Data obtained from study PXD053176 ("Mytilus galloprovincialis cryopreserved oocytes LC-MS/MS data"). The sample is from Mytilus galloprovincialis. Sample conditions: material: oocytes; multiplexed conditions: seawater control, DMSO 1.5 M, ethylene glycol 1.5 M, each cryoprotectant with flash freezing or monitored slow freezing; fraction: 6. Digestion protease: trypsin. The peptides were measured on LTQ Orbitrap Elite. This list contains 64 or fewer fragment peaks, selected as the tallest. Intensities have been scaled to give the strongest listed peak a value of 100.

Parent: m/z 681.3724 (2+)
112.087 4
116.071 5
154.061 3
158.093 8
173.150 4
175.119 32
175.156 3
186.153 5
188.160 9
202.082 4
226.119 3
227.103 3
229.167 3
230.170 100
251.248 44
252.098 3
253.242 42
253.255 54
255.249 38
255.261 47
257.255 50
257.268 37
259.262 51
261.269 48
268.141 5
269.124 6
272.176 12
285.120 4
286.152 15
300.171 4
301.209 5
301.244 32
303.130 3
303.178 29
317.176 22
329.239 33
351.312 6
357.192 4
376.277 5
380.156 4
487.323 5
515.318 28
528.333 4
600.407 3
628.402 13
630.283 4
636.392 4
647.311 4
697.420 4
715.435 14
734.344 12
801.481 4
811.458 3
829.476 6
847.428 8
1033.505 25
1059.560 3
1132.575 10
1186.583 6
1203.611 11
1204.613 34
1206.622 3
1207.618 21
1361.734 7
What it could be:
#1 (tmt)-VWISNTEQR - almost certain
Modifications: a TMT 6/10/11-plex tag on the N-terminus
Precursor error: +0.0 ppm
Source protein: Uncharacterized protein (MGAL_10B078246, A0A8B6HCY5)
Protein's organism: Mytilus galloprovincialis
Neutral mass: 1360.730 Da
Residues whose order the peaks leave open: T6-E7
Peak assignments:
175.119,y1
303.178,y2
647.311,y5
734.344,y6
847.428,y7
1033.505,y8
329.239,b1
515.318,b2
628.402,b3
715.435,b4
829.476,b5
1059.560,b7
158.093,y1-NH3
286.152,y2-NH3
630.283,y5-NH3
697.420,b4-H2O
301.244,a1
487.323,a2
600.407,a3
801.481,a5
1361.734,parent
285.120,internal-SNT-H2O
303.130,internal-SNT
112.087,immonium R-NH3
230.170,whole tag